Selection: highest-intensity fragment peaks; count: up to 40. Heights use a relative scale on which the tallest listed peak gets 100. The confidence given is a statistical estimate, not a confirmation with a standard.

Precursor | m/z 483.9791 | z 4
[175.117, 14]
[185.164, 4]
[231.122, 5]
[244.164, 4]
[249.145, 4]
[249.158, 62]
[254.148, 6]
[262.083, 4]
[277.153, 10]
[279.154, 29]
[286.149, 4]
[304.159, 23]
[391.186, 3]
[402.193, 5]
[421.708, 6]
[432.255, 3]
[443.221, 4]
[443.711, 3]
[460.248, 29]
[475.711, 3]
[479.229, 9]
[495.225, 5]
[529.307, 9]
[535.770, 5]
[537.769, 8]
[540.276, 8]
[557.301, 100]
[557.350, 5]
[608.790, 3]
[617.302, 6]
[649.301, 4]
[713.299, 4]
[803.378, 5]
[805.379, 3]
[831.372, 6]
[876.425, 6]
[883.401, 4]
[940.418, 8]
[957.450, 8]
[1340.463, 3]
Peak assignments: 175.117 -> y1 +R, 304.159 -> y2 +E, 460.248 -> y3 +K[Formyl], 557.301 -> y4 +P, 279.154 -> y4 2+, 831.372 -> y7 +GGC[Carbamidomethyl], 277.153 -> b2 +YI, 421.708 -> b7 2+, 495.225 -> b8 2+ +M[Oxidation], 608.790 -> b11 2+ +LGG, 286.149 -> y2-H2O, 443.221 -> y3-NH3, 540.276 -> y4-NH3, 249.158 -> a2, 254.148 -> internal PK[Formyl], 262.083 -> internal NM[Oxidation]
Top hit: YIADKHNM[Oxidation]LGGC[Carbamidomethyl]PK[Formyl]ER
How sure: 90%
Also possible: none
Matched intensity: 72%
Backbone bonds with an ion: 9 of 15
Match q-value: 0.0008
Species: Schistosoma japonicum
Order taken from the database: Y1-I2, A3-N7

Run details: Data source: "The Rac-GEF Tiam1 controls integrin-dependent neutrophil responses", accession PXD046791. The specimen is from Mus musculus. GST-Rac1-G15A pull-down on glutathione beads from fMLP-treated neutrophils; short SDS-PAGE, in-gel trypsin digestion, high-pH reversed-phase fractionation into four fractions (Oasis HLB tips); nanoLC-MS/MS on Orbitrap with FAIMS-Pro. Conditions of this sample: material: neutrophils; treatment: fMLP; bait GST-Rac1-G15A; extract: GST-Rac1-G15A pull-down, high-pH reversed-phase fractions. The proteins underwent trypsin digestion. Peptides were fragmented with HCD and the spectra were recorded on Orbitrap Fusion Lumos.